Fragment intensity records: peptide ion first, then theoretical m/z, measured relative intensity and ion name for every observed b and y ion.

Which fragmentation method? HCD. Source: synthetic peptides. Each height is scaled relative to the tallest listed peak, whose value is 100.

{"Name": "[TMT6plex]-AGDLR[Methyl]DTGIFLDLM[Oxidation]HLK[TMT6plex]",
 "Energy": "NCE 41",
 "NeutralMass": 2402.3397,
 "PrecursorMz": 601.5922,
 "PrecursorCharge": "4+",
 "Mz": [1517.816,1289.705,1142.637,1114.649,815.954,773.454,759.412,701.898,687.904,645.356,631.362,626.419,586.340,571.822,557.828,515.280,501.286,489.360,486.769,473.256,443.773,436.245,387.231,378.732,376.276,358.229,313.713,301.207,120.081],
 "int": [2,2,2,1,9,1,99,9,4,37,15,33,5,35,23,12,2,100,2,73,1,11,4,2,99,4,42,5,29],
 "ann": ["b12+","b10+","b9+","y7+","b13++","y4+","b12++","b11++","y9++","b10++","y8++","y3+","b4+","b9++","y7++","b8++","y6++","y2+","b7++","b3+","y5++","b6++","y4++","b5++","y1+","b2+","y3++","b1+","immonium F"]}

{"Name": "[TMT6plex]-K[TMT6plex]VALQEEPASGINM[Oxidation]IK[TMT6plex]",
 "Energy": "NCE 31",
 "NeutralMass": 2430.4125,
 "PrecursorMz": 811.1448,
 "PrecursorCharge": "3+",
 "Mz": [1511.883,1433.751,1424.851,1304.708,1256.761,1175.666,1127.719,1078.613,1028.579,1007.576,998.676,972.037,920.544,898.520,870.618,863.522,841.498,784.956,756.445,750.438,712.929,677.411,636.395,628.884,588.336,587.428,564.363,504.291,499.842,489.360,435.812,379.270,376.276,375.723,343.752],
 "int": [2,3,3,3,32,26,9,6,2,11,6,3,11,8,6,3,14,17,15,20,23,18,6,100,29,3,35,3,20,12,9,8,22,5,3],
 "ann": ["b10+","y11+","b9+","y10+","b7+","y9+","b6+","y8+","b15++","y7+","b5+","b14++","y6+","b13++","b4+","y5+","b12++","b11++","b10++","y4+","b9++","b8++","y3+","b7++","y9++","b1+","b6++","y7++","b5++","y2+","b4++","b3++","y1+","y4++","b2++"]}

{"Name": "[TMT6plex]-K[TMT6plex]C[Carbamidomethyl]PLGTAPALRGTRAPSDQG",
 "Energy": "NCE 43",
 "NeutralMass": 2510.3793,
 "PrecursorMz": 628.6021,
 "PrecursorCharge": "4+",
 "Mz": [962.987,888.417,882.971,777.903,749.392,734.442,677.899,670.400,663.350,642.381,594.687,593.855,587.428,574.247,558.336,541.997,507.812,503.210,479.301,422.759,374.233,294.218,204.098],
 "int": [11,22,27,26,7,8,37,14,7,8,9,100,19,6,93,8,44,19,37,16,79,38,9],
 "ann": ["y19++","y9+","y18++","y16++","y15++","b10++","b9++","b15+++","y13++","b8++","b13+++","b7++","b1+","y6+","b6++","b11+++","b5++","y5+","b4++","b3++","b2++","b1++","y2+"]}

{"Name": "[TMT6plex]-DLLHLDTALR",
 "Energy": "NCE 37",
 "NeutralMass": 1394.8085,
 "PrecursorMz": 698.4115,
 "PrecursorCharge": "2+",
 "Mz": [1108.620,1051.626,1037.583,938.542,936.535,825.458,821.508,708.424,688.399,611.356,575.315,571.365,554.814,526.317,519.295,469.775,468.771,460.288,458.281,413.233,411.258,359.240,345.197,288.203,175.119],
 "int": [9,28,5,20,37,28,10,32,15,5,12,88,13,2,17,5,53,100,75,4,6,5,70,8,73],
 "ann": ["b8+","y9+","b7+","y8+","b6+","y7+","b5+","b4+","y6+","b9++","y5+","b3+","b8++","y9++","b7++","y8++","b6++","y4+","b2+","y7++","b5++","y3+","b1+","y2+","y1+"]}

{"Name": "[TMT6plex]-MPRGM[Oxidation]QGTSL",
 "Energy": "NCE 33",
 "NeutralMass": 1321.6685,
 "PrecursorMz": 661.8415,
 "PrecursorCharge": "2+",
 "Mz": [1104.549,1003.501,962.472,614.365,596.294,552.778,505.262,502.254,473.744,409.714,377.203,361.211,320.182,219.134,132.102],
 "int": [29,4,42,15,55,36,7,7,9,17,4,100,5,49,9],
 "ann": ["b8+","b7+","y9+","b3+","b9++","b8++","y5+","b7++","b6++","b5++","y4+","b1+","y3+","y2+","y1+"]}

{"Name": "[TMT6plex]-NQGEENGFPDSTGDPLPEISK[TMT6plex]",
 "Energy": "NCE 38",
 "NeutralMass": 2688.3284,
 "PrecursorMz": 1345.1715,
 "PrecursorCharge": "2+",
 "Mz": [1677.719,1584.832,1404.623,1372.752,1317.591,1285.720,1184.672,1127.651,1105.511,1012.624,958.443,915.571,901.421,802.487,787.378,705.434,658.336,576.392,529.293,472.272,463.308,376.276,344.213],
 "int": [6,4,2,4,13,2,4,2,30,60,27,5,21,100,18,5,23,25,8,18,37,24,21],
 "ann": ["b14+","y13+","b11+","y11+","b10+","y10+","y9+","y8+","b8+","y7+","b7+","y6+","b6+","y5+","b5+","y4+","b4+","y3+","b3+","b2+","y2+","y1+","b1+"]}